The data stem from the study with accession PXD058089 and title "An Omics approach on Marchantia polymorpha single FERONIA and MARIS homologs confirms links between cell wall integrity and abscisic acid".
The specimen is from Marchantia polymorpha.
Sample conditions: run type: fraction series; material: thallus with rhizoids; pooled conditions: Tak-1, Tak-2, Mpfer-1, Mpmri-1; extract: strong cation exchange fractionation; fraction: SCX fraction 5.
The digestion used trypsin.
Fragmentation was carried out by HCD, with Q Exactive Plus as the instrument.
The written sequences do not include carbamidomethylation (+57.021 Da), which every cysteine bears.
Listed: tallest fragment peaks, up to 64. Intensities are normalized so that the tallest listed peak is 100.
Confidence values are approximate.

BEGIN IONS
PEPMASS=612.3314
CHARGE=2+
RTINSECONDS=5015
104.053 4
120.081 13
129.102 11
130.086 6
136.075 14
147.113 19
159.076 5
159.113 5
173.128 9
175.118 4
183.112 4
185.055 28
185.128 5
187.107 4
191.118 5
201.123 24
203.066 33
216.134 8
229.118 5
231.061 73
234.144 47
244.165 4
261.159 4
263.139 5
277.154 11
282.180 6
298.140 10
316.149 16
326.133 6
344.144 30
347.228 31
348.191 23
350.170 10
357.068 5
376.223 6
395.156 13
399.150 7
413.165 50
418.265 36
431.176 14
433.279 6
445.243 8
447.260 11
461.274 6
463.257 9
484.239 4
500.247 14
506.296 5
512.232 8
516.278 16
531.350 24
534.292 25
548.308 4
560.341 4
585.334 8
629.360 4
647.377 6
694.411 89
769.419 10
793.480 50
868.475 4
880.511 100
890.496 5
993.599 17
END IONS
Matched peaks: 147.11 -> y_1; 234.14 -> y_2; 347.23 -> y_3; 418.27 -> y_4; 531.35 -> y_5; 694.41 -> y_6; 793.48 -> y_7; 880.51 -> y_8; 993.60 -> y_9; 231.06 -> b_2; 344.14 -> b_3; 431.18 -> b_4; 129.10 -> y_1-H2O; 130.09 -> y_1-NH3; 216.13 -> y_2-H2O; 326.13 -> b_3-H2O; 413.17 -> b_4-H2O; 512.23 -> b_5-H2O; 203.07 -> a_2; 316.15 -> a_3; 159.11 -> internal-SV-CO; 173.13 -> internal-LS-CO; 183.11 -> internal-LS-H2O; 185.13 -> internal-LA; 187.11 -> internal-SV; 201.12 -> internal-LS; 229.12 -> internal-DL; 263.14 -> internal-VY; 277.15 -> internal-YL; 348.19 -> internal-YLA; 350.17 -> internal-SVY; 376.22 -> internal-VYL; 447.26 -> internal-VYLA; 461.27 -> internal-YLAI; 463.26 -> internal-LSVY; 136.08 -> immonium Y
Putative IDs:
1) DDLSVYLAISK, 0.99
Modifications: none | Calculated monoisotopic mass: 1222.6445 Da | Mass error: +3.0 ppm | Share of listed intensity explained: 78% | Bond coverage: 9 of 10 | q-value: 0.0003 | Species: Marchantia polymorpha | Precursor neutral mass: 1222.648 Da | Residues the ladder does not order: none